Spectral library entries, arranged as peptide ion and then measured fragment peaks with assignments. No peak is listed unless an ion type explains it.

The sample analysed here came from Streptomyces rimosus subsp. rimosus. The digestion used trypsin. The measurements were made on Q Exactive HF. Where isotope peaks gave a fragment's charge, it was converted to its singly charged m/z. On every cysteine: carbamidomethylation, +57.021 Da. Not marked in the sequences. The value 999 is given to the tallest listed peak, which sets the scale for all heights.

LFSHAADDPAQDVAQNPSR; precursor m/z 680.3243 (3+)
175.12 167 y1+
233.17 68 a2+
286.14 62 int DVA
297.16 55 int PAQ
342.18 59 y3-NH3+
359.20 206 y3+
412.18 115 int DPAQ
456.22 52 y4-NH3+
473.25 218 y4+
485.25 95 b4+
556.29 107 b5+
584.28 91 y5-NH3+
601.31 319 y5+
627.33 70 b6+
672.34 915 y6+
742.36 110 b7+
771.41 347 y7+
839.37 155 b8-H2O+
857.39 999 b8+
886.44 568 y8+
954.44 178 b9+
996.49 136 y9-H2O+
997.47 110 y9-NH3+
1014.50 221 y9+
1025.47 263 b10+
1268.56 67 b12+
Probability: 99%

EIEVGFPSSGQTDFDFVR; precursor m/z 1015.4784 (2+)
157.10 10 int VG
175.12 42 y1+
177.10 17 int GF-CO
185.09 13 int PS
201.12 15 int EV-CO
205.10 15 int GF
211.11 16 int EV-H2O
215.14 75 a2+
225.12 52 b2-H2O+
229.12 22 int EV
243.13 67 b2+
286.14 31 int EVG
354.17 74 b3-H2O+
372.18 90 b3+
421.26 95 y3+
433.21 20 int EVGF
453.24 26 b4-H2O+
457.20 12 int PSSGQ
500.27 17 a5+
510.26 37 b5-H2O+
528.27 34 b5+
536.29 15 y4+
647.34 15 a6+
675.34 14 b6+
683.35 98 y5+
798.38 26 y6+
899.43 41 y7+
1027.49 16 y8+
1084.51 68 y9+
1171.54 71 y10+
1258.57 75 y11+
1337.61 59 y12-H2O+
1355.63 999 y12+
1502.70 96 y13+
1541.70 14 y14-H2O+
1559.72 259 y14+
1658.79 45 y15+
1787.84 15 y16+
Probability: 99%

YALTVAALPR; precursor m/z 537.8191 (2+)
86.10 999 immonium L/I
112.09 41 immonium R-NH3
115.09 47 int AA-CO
136.08 447 immonium Y
143.08 26 int AA
143.12 55 int VA-CO
157.13 51 int AL-CO
158.09 32 y1-NH3+
171.11 79 int VA
173.13 247 int TV-CO
175.12 241 y1+
183.11 128 int TV-H2O
183.15 33 int LP-CO
185.13 39 int AL
187.14 234 int LT-CO
197.13 67 int LT-H2O
201.12 95 int TV
207.11 298 a2+
211.14 26 int LP
215.14 131 int LT
235.11 341 b2+
242.15 25 int VAA
255.15 120 y2-NH3+
272.17 86 y2+
348.19 27 b3+
385.26 32 y3+
431.23 48 b4-H2O+
456.29 155 y4+
527.33 343 y5+
626.40 288 y6+
727.45 376 y7+
840.53 225 y8+
911.57 98 y9+
Probability: 99%

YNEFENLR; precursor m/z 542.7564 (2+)
84.05 17 immonium E-H2O
86.10 232 immonium L/I
87.06 15 immonium N
102.06 31 immonium E
112.09 15 immonium R-NH3
120.08 61 immonium F
136.08 999 immonium Y
158.09 21 y1-NH3+
175.12 176 y1+
216.10 17 int NE-CO
226.08 24 int NE-H2O
244.09 52 int NE
250.12 49 a2+
261.09 120 b2-NH3+
271.18 12 y2-NH3+
277.12 13 int EF
278.11 172 b2+
288.20 42 y2+
385.22 27 y3-NH3+
390.13 61 b3-NH3+
391.16 10 int NEF
402.25 133 y3+
407.16 27 b3+
513.28 33 y4-H2O+
514.26 11 y4-NH3+
531.29 257 y4+
661.34 15 y5-NH3+
678.36 336 y5+
789.39 75 y6-H2O+
807.40 345 y6+
904.42 83 y7-NH3+
921.45 221 y7+
Probability: 99%

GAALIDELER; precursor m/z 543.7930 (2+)
84.05 118 immonium E-H2O
86.10 999 immonium L/I
101.07 128 a2+
102.06 130 immonium E
112.09 39 immonium R-NH3
129.07 209 b2+
158.09 76 y1-NH3+
175.12 432 y1+
200.10 336 b3+
285.19 91 a4+
313.19 74 b4+
417.24 48 y3+
546.29 113 y4+
661.32 392 y5+
774.40 436 y6+
887.48 130 y7+
958.52 41 y8+
Probability: 99%

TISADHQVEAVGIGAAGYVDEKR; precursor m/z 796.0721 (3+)
171.11 67 int AV
175.12 237 y1+
187.14 231 a2+
200.14 40 int QV-CO
201.12 43 int IS
215.14 93 b2+
228.13 108 int QV
303.21 78 y2+
365.19 88 int HQV
425.20 84 y7-NH3++
432.26 134 y3+
469.24 75 y8++
491.24 44 b9++
547.29 99 y4+
604.80 73 b12++
618.32 40 y12++
625.30 61 b6+
646.35 188 y5+
753.36 102 b7+
809.42 108 y6+
852.42 68 b8+
866.44 675 y7+
937.47 456 y8+
981.47 196 b9+
1008.51 231 y9+
1034.49 101 b10-H2O+
1048.52 69 y10-NH3+
1052.50 602 b10+
1065.54 999 y10+
1151.57 194 b11+
1178.61 75 y11+
1208.59 536 b12+
1235.64 297 y12+
1321.68 63 b13+
1360.69 41 b14-H2O+
2172.07 92 y21+
Probability: 99%